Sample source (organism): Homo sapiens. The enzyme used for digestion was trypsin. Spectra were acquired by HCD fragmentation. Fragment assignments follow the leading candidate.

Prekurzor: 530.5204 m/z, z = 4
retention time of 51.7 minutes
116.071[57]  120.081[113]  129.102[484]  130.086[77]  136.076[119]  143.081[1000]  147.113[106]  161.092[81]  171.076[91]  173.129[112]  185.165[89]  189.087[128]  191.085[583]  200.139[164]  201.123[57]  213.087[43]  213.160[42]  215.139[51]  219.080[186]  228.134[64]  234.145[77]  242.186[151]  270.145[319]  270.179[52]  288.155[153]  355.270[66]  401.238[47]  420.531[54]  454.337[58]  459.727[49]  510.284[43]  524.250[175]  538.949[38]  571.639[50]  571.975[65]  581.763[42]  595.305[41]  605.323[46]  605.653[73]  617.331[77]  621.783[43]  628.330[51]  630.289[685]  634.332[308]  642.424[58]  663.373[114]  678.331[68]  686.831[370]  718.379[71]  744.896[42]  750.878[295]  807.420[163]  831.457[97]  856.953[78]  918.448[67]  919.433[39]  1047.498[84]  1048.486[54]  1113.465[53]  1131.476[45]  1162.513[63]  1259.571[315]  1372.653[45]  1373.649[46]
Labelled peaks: {"y1": 147.11, "y2": 234.15, "y7": 918.45, "y7++": 459.73, "y8": 1047.50, "y8++": 524.25, "y9": 1162.51, "y9++": 581.76, "y10": 1259.57, "y10++": 630.29, "y10+++": 420.53, "y11": 1372.65, "y11++": 686.83, "y12++": 750.88, "y13++": 807.42, "y14++": 856.95, "y14+++": 571.64, "y15+++": 605.32, "y16+++": 634.33, "b2": 219.08, "y1-H2O": 129.10, "y1-NH3": 130.09, "a2": 191.09, "internal-ST-CO": 161.09, "internal-ST-H2O": 171.08, "internal-TV-CO": 173.13, "internal-VI-CO": 185.17, "internal-ST": 189.09, "internal-TV": 201.12, "internal-PD": 213.09, "internal-VI": 213.16, "internal-IK": 242.19, "internal-STV-H2O": 270.15, "internal-STV": 288.16, "internal-IKL": 355.27, "internal-STVI": 401.24, "internal-VIKL": 454.34, "immonium F": 120.08, "immonium Y": 136.08, "y14+++ iso1": 571.98, "y15+++ iso1": 605.65, "y11 iso1": 1373.65}
Best hit: SMSTVIKLPDESFRMYSK (very strong)
Theoretical neutral mass: 2118.0489 Da | Share of listed intensity explained: 73% | Backbone bonds with an ion: 12 of 17 | Protein match: Plasma membrane calcium-transporting ATPase 2 (ATP2B2, Q01814) | Residues: 608-625 | Observed mass: 2118.052 Da | Residues the ladder does not order: S1-M2, S12-Y16